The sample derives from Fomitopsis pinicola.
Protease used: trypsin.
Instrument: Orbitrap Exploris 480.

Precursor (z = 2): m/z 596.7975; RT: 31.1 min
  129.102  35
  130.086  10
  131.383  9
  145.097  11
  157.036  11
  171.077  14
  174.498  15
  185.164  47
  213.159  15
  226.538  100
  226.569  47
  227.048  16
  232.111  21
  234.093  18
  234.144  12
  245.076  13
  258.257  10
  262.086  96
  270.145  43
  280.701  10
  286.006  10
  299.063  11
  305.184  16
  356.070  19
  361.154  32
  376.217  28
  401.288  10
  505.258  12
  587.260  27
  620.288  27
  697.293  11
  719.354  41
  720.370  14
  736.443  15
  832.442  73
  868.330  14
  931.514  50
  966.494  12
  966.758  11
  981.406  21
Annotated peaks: 129.102 -> y1-H2O; 130.086 -> y1-NH3; 185.164 -> int(VL-CO); 213.159 -> int(VL); 234.093 -> a2; 234.144 -> y2; 245.076 -> int(DE); 262.086 -> b2; 305.184 -> y3; 361.154 -> b3; 376.217 -> y4; 505.258 -> y5; 620.288 -> y6; 719.354 -> y7; 832.442 -> y8; 931.514 -> y9
Candidates, best first: {"TC[Carbamidomethyl]VLVDEAASK": 0.99}
Monoisotopic mass: 1191.5805 Da
Mass error: -0.1 ppm
Matched intensity: 52%